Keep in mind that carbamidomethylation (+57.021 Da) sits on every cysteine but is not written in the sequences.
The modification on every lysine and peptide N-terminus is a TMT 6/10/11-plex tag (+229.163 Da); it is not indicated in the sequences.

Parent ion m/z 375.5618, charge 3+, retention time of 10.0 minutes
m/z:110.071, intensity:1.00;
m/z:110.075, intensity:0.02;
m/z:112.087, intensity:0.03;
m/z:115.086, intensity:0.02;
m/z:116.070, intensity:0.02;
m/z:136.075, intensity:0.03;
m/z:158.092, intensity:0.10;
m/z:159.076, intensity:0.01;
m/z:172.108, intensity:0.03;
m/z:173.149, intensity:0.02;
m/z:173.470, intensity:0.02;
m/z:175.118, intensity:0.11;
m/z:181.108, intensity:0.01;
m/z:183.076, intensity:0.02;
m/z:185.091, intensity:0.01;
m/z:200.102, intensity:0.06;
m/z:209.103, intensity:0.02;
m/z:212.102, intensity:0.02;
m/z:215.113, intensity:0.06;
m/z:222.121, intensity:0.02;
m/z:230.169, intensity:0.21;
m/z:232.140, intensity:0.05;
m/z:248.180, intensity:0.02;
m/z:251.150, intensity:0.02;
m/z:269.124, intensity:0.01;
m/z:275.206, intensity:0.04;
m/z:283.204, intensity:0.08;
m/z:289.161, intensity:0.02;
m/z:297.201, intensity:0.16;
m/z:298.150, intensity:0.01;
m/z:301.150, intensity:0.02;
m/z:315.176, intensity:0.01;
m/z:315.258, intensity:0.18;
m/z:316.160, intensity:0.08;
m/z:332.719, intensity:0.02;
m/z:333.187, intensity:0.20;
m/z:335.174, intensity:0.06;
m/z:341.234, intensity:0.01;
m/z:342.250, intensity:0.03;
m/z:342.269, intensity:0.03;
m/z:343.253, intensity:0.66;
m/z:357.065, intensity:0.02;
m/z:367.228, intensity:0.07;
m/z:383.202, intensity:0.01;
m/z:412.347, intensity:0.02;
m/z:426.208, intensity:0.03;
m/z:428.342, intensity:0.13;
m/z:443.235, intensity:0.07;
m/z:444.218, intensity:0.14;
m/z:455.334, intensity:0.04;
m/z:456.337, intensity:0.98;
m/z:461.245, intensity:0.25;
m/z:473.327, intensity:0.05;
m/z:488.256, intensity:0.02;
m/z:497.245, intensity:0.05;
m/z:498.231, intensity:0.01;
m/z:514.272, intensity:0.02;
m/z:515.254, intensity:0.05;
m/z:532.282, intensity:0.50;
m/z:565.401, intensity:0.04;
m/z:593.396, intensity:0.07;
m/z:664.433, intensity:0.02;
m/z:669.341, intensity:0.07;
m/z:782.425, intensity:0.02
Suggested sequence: LLHAQTGR
Assignment confidence: very strong, 99%
Modified residues: only the fixed ones
Molecular formula: C46[13C]4H86N15[15N]O13
Bonds covered: 7 of 7
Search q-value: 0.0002
From protein: Dolichyl-phosphate-mannose--protein mannosyltransferase (CTHT_0008630, G0S039)
Location: 411-418
Taxon: Chaetomium thermophilum
Peaks accounted for:
- 175.12: y1
- 232.14: y2
- 333.19: y3
- 461.25: y4
- 532.28: y5
- 669.34: y6
- 335.17: y6 2+
- 782.43: y7
- 343.25: b1
- 456.34: b2
- 593.40: b3
- 297.20: b3 2+
- 664.43: b4
- 332.72: b4 2+
- 158.09: y1-NH3
- 215.11: y2-NH3
- 315.18: y3-H2O
- 316.16: y3-NH3
- 443.24: y4-H2O
- 444.22: y4-NH3
- 222.12: y4-H2O 2+
- 514.27: y5-H2O
- 515.25: y5-NH3
- 383.20: y7-NH3 2+
- 315.26: a1
- 428.34: a2
- 565.40: a3
- 159.08: internal TG
- 172.11: internal AQ-CO
- 181.11: internal HA-CO
- 200.10: internal AQ
- 209.10: internal HA
- 251.15: internal LH
- 301.15: internal AQT
- 110.07: imm(H)
- 112.09: imm(R-NH3)
- 230.17: tag ion

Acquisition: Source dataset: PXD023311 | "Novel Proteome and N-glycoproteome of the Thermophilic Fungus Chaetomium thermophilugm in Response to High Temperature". Sample species: Thermochaetoides thermophila. Recorded for this sample: strain: CGMCC 3.17990; material: mycelium; medium: CCM medium; time: 3 days growth; temperature: 30, 50 and 55 °C mixed in one TMT set; fraction: 10. Proteins were proteolysed with trypsin. How were the spectra acquired? On Q Exactive Plus, using HCD.